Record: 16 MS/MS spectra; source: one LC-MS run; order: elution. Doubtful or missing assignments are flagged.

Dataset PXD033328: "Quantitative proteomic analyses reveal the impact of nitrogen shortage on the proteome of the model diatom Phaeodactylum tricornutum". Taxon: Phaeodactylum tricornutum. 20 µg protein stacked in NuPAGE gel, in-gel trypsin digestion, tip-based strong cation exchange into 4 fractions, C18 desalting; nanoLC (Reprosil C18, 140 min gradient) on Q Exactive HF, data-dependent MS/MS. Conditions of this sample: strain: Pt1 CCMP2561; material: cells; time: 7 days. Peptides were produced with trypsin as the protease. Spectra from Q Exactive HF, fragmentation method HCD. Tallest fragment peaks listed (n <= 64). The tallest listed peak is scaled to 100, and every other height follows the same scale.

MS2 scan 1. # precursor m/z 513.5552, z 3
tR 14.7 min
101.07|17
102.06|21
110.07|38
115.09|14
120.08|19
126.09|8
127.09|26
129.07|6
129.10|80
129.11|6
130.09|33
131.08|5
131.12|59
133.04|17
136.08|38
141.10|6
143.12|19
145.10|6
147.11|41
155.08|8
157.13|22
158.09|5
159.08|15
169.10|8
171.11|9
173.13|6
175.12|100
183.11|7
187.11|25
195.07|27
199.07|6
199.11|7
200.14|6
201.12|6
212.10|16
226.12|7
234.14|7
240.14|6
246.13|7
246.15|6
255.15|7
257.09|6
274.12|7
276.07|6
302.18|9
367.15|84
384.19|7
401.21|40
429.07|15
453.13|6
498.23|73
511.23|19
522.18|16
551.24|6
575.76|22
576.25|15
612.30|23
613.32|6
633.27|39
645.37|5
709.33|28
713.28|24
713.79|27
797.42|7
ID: LC(cam)DETATNPNPER, carrying a sodium ion in place of a proton (+21.982 Da) at an undetermined site
Probability correct: 0.90
Fragment ions: 175.12 = y1; 401.21 = y3; 612.30 = y5; 575.76 = y10 2+; 633.27 = y11 2+; 713.28 = y12 2+; 274.12 = b2; 158.09 = y1-NH3; 384.19 = y3-NH3; 498.23 = y4-NH3; 709.33 = y6-NH3; 246.13 = a2; 102.06 = immonium E; 129.11 = immonium R; 133.04 = immonium C(cam)

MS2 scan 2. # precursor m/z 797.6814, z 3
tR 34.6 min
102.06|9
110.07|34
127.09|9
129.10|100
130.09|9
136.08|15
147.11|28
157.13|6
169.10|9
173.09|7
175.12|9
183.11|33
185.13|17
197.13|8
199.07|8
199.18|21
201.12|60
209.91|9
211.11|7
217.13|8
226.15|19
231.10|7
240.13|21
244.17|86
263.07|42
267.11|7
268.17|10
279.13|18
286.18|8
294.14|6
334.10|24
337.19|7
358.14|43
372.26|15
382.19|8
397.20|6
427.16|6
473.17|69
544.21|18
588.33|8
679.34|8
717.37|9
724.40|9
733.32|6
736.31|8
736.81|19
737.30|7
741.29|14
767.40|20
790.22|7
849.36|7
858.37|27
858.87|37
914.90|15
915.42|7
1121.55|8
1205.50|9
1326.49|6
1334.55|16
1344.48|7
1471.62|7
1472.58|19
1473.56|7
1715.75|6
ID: EVM(ox)DALPFHEDDEEESEKPK as its M+1 isotope
Probability correct: 0.99
Matched intensity: 69%
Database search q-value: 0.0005
Residues whose order the peaks leave open: E1-A5, P7-F8, D11-E14, S16-E17
Fragment ions: 147.11 = y1; 244.17 = y2; 372.26 = y3; 588.33 = y5; 717.37 = y6; 1205.50 = y10; 1334.55 = y11; 1471.62 = y12; 736.31 = y12 2+; 1715.75 = y14; 858.37 = y14 2+; 914.90 = y15 2+; 129.10 = y1-H2O; 130.09 = y1-NH3; 226.15 = y2-H2O; 849.36 = y14-H2O 2+; 211.11 = b2-H2O; 358.14 = b3-H2O; 473.17 = b4-H2O; 544.21 = b5-H2O; 102.06 = a1; 201.12 = a2; 157.13 = int(AL-CO); 185.13 = int(AL); 263.07 = int(M(ox)D); 267.11 = int(HE); 334.10 = int(M(ox)DA); 382.19 = int(PFH); 397.20 = int(DALP); 110.07 = immonium H; 736.81 = y12 2+ isotope; 858.87 = y14 2+ isotope

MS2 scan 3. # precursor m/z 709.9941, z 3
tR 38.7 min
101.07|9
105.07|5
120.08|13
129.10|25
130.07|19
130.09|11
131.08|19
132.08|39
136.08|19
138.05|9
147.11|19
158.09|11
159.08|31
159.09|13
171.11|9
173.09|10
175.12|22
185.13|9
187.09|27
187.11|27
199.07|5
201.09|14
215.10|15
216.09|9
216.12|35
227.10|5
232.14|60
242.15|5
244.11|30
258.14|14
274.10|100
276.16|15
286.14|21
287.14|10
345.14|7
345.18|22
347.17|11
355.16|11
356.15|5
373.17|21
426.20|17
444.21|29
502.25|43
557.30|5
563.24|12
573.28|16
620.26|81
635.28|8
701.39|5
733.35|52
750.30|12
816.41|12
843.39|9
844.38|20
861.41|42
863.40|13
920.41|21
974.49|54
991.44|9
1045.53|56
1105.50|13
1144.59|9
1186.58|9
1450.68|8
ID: GWSQAM(ox)TYEQIDKAPEEK as its M+1 isotope
Probability correct: 0.98
Matched intensity: 22%
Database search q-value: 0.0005
Residues whose order the peaks leave open: G1-W2, S3-M6, T7-Y8, E9-I11, P15-E16
Fragment ions: 147.11 = y1; 276.16 = y2; 502.25 = y4; 573.28 = y5; 701.39 = y6; 816.41 = y7; 1186.58 = y10; 1450.68 = y12; 244.11 = b2; 129.10 = y1-H2O; 130.09 = y1-NH3; 258.14 = y2-H2O; 216.12 = a2; 101.07 = immonium Q; 136.08 = immonium Y; 159.09 = immonium W

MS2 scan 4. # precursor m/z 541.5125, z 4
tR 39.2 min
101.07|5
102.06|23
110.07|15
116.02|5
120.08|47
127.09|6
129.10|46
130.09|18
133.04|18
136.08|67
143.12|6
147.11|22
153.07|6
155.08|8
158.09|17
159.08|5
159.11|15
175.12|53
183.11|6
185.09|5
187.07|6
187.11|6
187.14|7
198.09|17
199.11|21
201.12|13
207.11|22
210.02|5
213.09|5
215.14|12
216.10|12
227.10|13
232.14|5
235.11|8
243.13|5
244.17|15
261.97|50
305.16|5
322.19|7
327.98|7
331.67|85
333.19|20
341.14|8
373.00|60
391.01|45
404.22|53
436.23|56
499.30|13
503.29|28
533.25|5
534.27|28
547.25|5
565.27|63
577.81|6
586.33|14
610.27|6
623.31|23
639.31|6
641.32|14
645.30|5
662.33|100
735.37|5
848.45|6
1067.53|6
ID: TKEHVETLEVDAC(cam)M(ox)VATGR as its M+1 isotope
Probability correct: 0.90
Matched intensity: 24%
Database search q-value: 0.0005
Residues whose order the peaks leave open: T1-V5, E6-E9, V10-D11, A12-M14
Fragment ions: 175.12 = y1; 232.14 = y2; 333.19 = y3; 404.22 = y4; 503.29 = y5; 199.11 = b5 3+; 1067.53 = b9; 534.27 = b9 2+; 641.32 = b11 2+; 158.09 = y1-NH3; 586.33 = y6-CH4SO; 102.06 = immonium E; 110.07 = immonium H; 133.04 = immonium C(cam)

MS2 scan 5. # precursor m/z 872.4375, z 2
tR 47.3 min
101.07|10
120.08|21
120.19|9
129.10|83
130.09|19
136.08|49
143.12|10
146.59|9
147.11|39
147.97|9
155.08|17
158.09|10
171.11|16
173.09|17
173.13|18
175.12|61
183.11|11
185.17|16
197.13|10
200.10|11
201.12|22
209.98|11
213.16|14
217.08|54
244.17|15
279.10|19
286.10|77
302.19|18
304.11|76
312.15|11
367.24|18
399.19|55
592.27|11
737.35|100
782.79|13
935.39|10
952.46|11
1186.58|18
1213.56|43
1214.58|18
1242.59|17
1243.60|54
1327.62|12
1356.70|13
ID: SESLIGGFSKPYDQSK as its M+1 isotope
Probability correct: 0.70
Runners-up: another sequence or form 0.30
Fragment ions: 147.11 = y1; 737.35 = y6; 952.46 = y8; 1213.56 = y11; 217.08 = b2; 304.11 = b3; 129.10 = y1-H2O; 130.09 = y1-NH3; 286.10 = b3-H2O; 399.19 = b4-H2O; 143.12 = int(IG-CO); 171.11 = int(IG); 173.13 = int(SL-CO); 183.11 = int(SL-H2O); 201.12 = int(SL); 279.10 = int(YD); 101.07 = immonium Q; 120.08 = immonium F; 136.08 = immonium Y

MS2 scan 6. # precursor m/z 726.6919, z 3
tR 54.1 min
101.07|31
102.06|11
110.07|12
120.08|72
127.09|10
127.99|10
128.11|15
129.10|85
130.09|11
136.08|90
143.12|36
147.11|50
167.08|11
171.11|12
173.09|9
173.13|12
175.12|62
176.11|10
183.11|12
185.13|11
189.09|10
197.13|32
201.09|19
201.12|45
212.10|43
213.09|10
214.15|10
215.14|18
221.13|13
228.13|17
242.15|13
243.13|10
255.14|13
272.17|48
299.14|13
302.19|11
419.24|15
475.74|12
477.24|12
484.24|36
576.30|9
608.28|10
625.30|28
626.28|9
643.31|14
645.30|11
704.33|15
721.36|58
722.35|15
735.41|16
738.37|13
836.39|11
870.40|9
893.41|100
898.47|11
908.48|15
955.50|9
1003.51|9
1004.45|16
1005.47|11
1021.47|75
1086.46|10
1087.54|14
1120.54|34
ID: QLAESGGLQTAVQGDSNTFPR as its M+2 isotope
Probability correct: 0.95
Matched intensity: 50%
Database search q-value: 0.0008
Residues whose order the peaks leave open: Q1-L2, A3-G7, L8-A11, S16-T18
Fragment ions: 175.12 = y1; 272.17 = y2; 419.24 = y3; 721.36 = y6; 836.39 = y7; 893.41 = y8; 1021.47 = y9; 1120.54 = y10; 242.15 = b2; 643.31 = b7; 255.14 = y2-NH3; 704.33 = y6-NH3; 1004.45 = y9-NH3; 625.30 = b7-H2O; 626.28 = b7-NH3; 738.37 = b8-H2O; 101.07 = a1; 214.15 = a2; 143.12 = int(GL-CO); 171.11 = int(GL); 173.09 = int(TA); 185.13 = int(LA); 201.09 = int(AE); 228.13 = int(VQ); 102.06 = immonium E; 120.08 = immonium F

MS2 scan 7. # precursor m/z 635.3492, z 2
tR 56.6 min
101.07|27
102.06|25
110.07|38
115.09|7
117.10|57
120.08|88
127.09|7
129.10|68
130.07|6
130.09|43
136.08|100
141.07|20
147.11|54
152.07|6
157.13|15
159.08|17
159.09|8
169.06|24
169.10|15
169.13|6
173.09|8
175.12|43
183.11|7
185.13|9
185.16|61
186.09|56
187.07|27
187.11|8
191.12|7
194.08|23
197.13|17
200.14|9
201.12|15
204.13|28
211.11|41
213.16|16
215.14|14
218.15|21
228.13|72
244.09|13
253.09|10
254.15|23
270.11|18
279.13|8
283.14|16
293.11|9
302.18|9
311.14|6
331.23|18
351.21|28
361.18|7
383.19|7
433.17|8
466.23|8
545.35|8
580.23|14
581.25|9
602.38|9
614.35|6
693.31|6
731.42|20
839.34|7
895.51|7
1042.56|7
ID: VQFYEGTIIAK as its M+1 isotope
Probability correct: 0.99
Matched intensity: 44%
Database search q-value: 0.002
Residues whose order the peaks leave open: V1-Q2, F3-Y4, G6-I8
Fragment ions: 147.11 = y1; 218.15 = y2; 331.23 = y3; 602.38 = y6; 731.42 = y7; 228.13 = b2; 129.10 = y1-H2O; 130.09 = y1-NH3; 201.12 = y2-NH3; 211.11 = b2-NH3; 200.14 = a2; 101.07 = immonium Q; 102.06 = immonium E; 120.08 = immonium F; 136.08 = immonium Y

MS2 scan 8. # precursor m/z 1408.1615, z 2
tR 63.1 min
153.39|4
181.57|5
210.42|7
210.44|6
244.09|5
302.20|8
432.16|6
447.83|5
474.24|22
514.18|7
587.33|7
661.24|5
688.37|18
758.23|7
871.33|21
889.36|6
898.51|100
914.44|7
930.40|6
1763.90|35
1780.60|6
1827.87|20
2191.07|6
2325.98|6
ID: GTDEEENLVPGQVM(ox)TQGDPITINANR as its M+1 isotope
Probability correct: 0.50
Runners-up: GTDEEEN(deam)LVPGQVM(ox)TQGDPITINANR 0.05; another sequence or form 0.45
Fragment ions (top candidate): 474.24 = y4; 587.33 = y5; 688.37 = y6; 898.51 = y8; 1827.87 = y17; 914.44 = y17 2+; 661.24 = b6; 1763.90 = y17-CH4SO; 514.18 = b5-H2O; 758.23 = b7-NH3; 871.33 = b8-NH3; 244.09 = int(EN)

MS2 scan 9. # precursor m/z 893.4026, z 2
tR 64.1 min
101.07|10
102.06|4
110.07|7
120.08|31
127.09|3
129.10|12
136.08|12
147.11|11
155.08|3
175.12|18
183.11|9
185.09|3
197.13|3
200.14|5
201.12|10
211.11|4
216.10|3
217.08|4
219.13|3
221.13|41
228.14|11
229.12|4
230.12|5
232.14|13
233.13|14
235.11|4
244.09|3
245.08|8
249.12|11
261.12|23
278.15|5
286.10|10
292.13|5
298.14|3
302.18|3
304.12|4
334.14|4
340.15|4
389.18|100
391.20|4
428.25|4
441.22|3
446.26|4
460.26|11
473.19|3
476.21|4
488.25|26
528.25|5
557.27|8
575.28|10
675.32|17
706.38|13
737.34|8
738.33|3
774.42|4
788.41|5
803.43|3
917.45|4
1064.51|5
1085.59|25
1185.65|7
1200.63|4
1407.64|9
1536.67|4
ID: TFEGGNDFEIFSHER as its M+1 isotope
Probability correct: 0.99
Matched intensity: 28%
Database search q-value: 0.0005
Residues whose order the peaks leave open: T1-F2, G4-D7, H13-E14
Fragment ions: 175.12 = y1; 441.22 = y3; 528.25 = y4; 675.32 = y5; 788.41 = y6; 917.45 = y7; 1064.51 = y8; 1407.64 = y12; 1536.67 = y13; 249.12 = b2; 221.13 = a2; 244.09 = int(EGG); 334.14 = int(FEG); 102.06 = immonium E; 110.07 = immonium H; 120.08 = immonium F

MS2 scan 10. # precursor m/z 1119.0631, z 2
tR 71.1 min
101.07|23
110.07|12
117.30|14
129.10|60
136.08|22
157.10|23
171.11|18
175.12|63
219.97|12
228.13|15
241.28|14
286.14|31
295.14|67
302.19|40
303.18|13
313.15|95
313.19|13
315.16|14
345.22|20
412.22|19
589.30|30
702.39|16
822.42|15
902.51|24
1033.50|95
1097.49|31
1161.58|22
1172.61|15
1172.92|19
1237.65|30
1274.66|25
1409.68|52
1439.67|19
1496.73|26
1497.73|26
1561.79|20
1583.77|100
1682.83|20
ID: GLAPSQVSSGDTSFSLLSAQQR as its M+1 isotope
Probability correct: 0.98
Matched intensity: 64%
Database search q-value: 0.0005
Residues whose order the peaks leave open: G1-L2, A3-Q6, G10-D11, T12-F14, S15-L16, S18-Q20
Fragment ions: 175.12 = y1; 303.18 = y2; 589.30 = y5; 702.39 = y6; 902.51 = y8; 1237.65 = y11; 1409.68 = y13; 1496.73 = y14; 1583.77 = y15; 1682.83 = y16; 1033.50 = y20 2+; 171.11 = b2; 228.13 = int(QV); 295.14 = int(PSQ-H2O); 313.15 = int(PSQ); 315.16 = int(SQV); 412.22 = int(PSQV); 101.07 = immonium Q; 1497.73 = y14 isotope

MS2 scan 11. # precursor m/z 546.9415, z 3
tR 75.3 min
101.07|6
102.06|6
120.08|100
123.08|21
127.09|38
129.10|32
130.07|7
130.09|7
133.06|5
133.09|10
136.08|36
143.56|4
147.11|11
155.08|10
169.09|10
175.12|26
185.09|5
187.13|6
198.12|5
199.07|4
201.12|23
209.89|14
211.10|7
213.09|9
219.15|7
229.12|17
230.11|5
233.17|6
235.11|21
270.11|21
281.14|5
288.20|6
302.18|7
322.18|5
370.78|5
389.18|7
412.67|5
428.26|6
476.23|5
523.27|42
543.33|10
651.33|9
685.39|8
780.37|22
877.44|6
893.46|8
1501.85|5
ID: GPDFVDLLEQPHNR as its M+2 isotope
Probability correct: 0.99
Matched intensity: 53%
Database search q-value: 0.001
Residues whose order the peaks leave open: G1-P2, F4-L7, P11-N13
Fragment ions: 175.12 = y1; 523.27 = y4; 651.33 = y5; 780.37 = y6; 893.46 = y7; 155.08 = b2; 270.11 = b3; 127.09 = a2; 185.09 = int(PD-CO); 201.12 = int(DL-CO); 213.09 = int(PD); 229.12 = int(DL); 101.07 = immonium Q; 102.06 = immonium E; 120.08 = immonium F

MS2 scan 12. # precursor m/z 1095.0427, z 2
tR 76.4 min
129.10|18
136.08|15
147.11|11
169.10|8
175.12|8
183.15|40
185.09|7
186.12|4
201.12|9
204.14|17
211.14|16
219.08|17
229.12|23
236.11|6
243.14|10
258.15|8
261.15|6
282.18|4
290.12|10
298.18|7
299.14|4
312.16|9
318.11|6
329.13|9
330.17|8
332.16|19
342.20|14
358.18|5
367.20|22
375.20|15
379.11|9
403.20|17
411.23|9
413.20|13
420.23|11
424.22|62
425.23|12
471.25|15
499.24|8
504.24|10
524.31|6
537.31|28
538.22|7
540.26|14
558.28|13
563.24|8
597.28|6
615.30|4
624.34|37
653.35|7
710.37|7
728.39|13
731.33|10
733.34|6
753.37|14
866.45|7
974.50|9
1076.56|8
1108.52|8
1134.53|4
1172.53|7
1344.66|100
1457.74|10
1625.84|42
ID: LAM(ox)AC(cam)PALPLC(cam)GLAQTEAER as its M+1 isotope
Probability correct: 0.90
Matched intensity: 34%
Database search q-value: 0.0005
Residues whose order the peaks leave open: L1-M3, P6-A7, P9-L10, G12-A14, Q15-T16, A18-E19
Fragment ions: 175.12 = y1; 375.20 = y3; 504.24 = y4; 733.34 = y6; 974.50 = y9; 1134.53 = y10; 1344.66 = y12; 1457.74 = y13; 1625.84 = y15; 332.16 = b3; 403.20 = b4; 563.24 = b5; 731.33 = b7; 615.30 = y11-H2O 2+; 499.24 = b5-CH4SO; 282.18 = int(PAL); 290.12 = int(AM(ox)A); 329.13 = int(AC(cam)P); 379.11 = int(M(ox)AC(cam))

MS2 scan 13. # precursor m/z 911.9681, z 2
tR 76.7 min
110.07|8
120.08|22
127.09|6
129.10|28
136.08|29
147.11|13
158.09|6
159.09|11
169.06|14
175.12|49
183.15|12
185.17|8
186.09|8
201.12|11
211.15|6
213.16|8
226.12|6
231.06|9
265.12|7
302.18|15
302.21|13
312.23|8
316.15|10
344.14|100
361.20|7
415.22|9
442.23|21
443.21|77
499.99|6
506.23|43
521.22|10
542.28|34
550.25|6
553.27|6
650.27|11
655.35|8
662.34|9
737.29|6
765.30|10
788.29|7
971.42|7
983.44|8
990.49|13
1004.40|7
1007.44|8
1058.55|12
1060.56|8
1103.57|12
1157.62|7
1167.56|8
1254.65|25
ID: DDLVVILAGYKEPM(ox)DK as its M+1 isotope
Probability correct: 0.99
Matched intensity: 51%
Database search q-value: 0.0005
Residues whose order the peaks leave open: L7-A8, G9-E12, P13-D15
Fragment ions: 147.11 = y1; 506.23 = y4; 983.44 = y8; 1167.56 = y10; 231.06 = b2; 344.14 = b3; 443.21 = b4; 542.28 = b5; 655.35 = b6; 129.10 = y1-H2O; 1103.57 = y10-CH4SO; 316.15 = a3; 185.17 = int(LV-CO); 213.16 = int(LV); 312.23 = int(LVV); 136.08 = immonium Y

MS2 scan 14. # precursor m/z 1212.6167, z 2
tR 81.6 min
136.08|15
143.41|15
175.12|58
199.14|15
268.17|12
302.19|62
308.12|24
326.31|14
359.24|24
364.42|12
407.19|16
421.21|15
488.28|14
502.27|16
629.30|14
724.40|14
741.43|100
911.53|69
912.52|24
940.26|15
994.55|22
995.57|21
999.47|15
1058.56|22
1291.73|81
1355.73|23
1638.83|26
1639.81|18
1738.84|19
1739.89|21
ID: VVSYGITGC(cam)EPTVM(ox)GIGPVEAIR as its M+3 isotope
Probability correct: 0.90
Matched intensity: 62%
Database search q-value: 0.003
Residues whose order the peaks leave open: S3-E10, P11-V13, G15-I16, G17-V19, A21-I22
Fragment ions: 175.12 = y1; 359.24 = y3; 488.28 = y4; 741.43 = y7; 911.53 = y9; 1058.56 = y10; 1355.73 = y13; 199.14 = b2; 724.40 = y7-NH3; 1291.73 = y13-CH4SO; 268.17 = b3-H2O; 308.12 = int(SYG); 407.19 = int(VSYG); 421.21 = int(SYGI); 136.08 = immonium Y

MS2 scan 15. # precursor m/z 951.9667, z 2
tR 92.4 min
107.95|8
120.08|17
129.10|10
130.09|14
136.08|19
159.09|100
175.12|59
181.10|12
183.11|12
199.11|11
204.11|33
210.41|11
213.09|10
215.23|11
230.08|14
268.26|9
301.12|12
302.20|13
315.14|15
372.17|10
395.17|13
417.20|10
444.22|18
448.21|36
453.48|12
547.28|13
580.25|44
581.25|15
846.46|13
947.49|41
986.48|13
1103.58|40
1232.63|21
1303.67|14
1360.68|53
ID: EPWQGAEGVTWLVGTDR as its M+2 isotope
Probability correct: 0.99
Matched intensity: 67%
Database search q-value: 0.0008
Residues whose order the peaks leave open: E1-Q4, G8-V9, W11-L12, G14-D16
Fragment ions: 175.12 = y1; 448.21 = y4; 547.28 = y5; 846.46 = y7; 947.49 = y8; 1103.58 = y10; 1232.63 = y11; 1303.67 = y12; 1360.68 = y13; 395.17 = b3-H2O; 580.25 = b5-H2O; 581.25 = b5-NH3; 199.11 = a2; 315.14 = int(WQ); 444.22 = int(GVTW); 159.09 = immonium W

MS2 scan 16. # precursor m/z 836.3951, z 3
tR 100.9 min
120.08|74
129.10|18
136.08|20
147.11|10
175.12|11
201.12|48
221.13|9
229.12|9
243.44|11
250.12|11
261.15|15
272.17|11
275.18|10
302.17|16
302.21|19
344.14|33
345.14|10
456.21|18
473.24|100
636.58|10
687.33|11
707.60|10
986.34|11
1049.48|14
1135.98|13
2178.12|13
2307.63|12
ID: VEDLLEDQGATADVVDFVDPDNK as its M+3 isotope
Probability correct: 0.85
Runners-up: another sequence or form 0.15
Matched intensity: 61%
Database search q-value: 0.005
Residues whose order the peaks leave open: V1-E2, L4-F17, V18-D19, P20-D21
Fragment ions: 147.11 = y1; 261.15 = y2; 473.24 = y4; 687.33 = y6; 229.12 = b2; 344.14 = b3; 129.10 = y1-H2O; 456.21 = y4-NH3; 201.12 = a2; 120.08 = immonium F